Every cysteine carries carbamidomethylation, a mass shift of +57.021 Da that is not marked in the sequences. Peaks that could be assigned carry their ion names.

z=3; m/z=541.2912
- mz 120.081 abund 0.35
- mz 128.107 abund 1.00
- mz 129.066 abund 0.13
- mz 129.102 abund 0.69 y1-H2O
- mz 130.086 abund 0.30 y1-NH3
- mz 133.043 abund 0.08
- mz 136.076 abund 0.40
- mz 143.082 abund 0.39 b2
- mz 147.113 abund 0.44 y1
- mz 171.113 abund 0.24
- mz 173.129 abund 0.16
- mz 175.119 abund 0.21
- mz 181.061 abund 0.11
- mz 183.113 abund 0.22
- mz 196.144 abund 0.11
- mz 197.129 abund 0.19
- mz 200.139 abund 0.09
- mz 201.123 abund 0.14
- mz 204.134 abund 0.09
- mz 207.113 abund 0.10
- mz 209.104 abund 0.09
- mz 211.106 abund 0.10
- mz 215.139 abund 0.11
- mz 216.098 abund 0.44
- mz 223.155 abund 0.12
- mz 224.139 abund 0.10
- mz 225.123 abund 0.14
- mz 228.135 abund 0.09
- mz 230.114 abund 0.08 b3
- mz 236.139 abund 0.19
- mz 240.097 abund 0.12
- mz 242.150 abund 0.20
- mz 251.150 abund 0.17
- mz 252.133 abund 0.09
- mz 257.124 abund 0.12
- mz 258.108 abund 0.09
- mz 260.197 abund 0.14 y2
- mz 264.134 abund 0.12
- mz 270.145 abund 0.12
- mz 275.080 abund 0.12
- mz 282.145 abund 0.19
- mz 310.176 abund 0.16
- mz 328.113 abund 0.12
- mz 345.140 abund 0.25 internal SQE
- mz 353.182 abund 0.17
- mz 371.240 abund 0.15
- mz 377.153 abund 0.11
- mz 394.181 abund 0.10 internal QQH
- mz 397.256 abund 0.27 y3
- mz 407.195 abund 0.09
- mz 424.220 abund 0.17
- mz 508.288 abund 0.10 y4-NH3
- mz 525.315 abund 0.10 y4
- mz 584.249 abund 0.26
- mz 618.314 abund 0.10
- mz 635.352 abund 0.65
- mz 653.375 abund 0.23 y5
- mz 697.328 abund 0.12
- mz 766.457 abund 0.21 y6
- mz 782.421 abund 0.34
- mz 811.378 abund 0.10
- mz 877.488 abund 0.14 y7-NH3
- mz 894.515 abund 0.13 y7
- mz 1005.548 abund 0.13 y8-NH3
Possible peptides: {"AASQELQQIQQHIK": "99%"}
PTMs: none; Elemental formula: C69H116N22O23; Theoretical neutral mass: 1620.8584 Da; Share of listed intensity explained: 30%; Bonds covered: 9 of 13; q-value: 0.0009; Neutral mass: 1620.852 Da; Order taken from the database: Q4-Q7

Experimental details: The sample was digested using trypsin. The instrument used was Q Exactive.